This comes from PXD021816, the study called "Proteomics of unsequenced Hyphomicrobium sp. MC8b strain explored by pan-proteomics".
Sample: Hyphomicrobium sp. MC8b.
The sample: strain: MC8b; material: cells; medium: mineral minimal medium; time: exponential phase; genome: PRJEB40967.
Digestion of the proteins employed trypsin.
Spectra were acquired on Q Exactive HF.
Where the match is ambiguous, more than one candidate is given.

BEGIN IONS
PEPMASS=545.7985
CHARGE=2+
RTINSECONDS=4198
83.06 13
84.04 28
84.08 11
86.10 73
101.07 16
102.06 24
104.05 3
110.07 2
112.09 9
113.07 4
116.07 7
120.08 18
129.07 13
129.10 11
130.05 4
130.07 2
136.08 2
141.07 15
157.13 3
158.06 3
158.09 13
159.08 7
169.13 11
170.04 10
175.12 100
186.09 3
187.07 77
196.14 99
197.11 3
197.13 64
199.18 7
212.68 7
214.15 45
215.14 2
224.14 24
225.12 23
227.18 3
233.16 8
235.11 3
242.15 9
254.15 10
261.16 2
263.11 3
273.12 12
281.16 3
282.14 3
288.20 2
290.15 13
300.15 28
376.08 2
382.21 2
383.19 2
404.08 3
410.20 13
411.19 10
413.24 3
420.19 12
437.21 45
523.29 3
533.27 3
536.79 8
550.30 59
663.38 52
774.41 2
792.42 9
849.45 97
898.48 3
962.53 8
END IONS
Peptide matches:
#1 QLGELLFDR: confident
Mods: none
Elemental formula: C49H79N13O15
Error: +0.5 ppm
Share of listed intensity explained: 72%
Bonds covered: 7 of 8
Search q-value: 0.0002
Precursor neutral mass: 1089.582 Da
Peak annotations: imm E-H2O at 84.04; imm L/I at 86.10; a1 at 101.07; imm E at 102.06; imm R-NH3 at 112.09; imm F at 120.08; y1-NH3 at 158.09; internal-GE-CO at 159.08; y1 at 175.12; internal-GE at 187.07; internal-LL-CO at 199.18; a2 at 214.15; b2-H2O at 224.14; b2-NH3 at 225.12; internal-LL at 227.18; internal-LF-CO at 233.16; b2 at 242.15; internal-LF at 261.16; y2-NH3 at 273.12; b3-H2O at 281.16; b3-NH3 at 282.14; y2 at 290.15; internal-LGE at 300.15; b4-H2O at 410.20; b4-NH3 at 411.19; internal-LGEL at 413.24; y3-NH3 at 420.19; y3 at 437.21; b5-H2O at 523.29; y4-NH3 at 533.27; prec-H2O 2+ at 536.79; y4 at 550.30; y5 at 663.38; y6-H2O at 774.41; y7 at 849.45; y8 at 962.53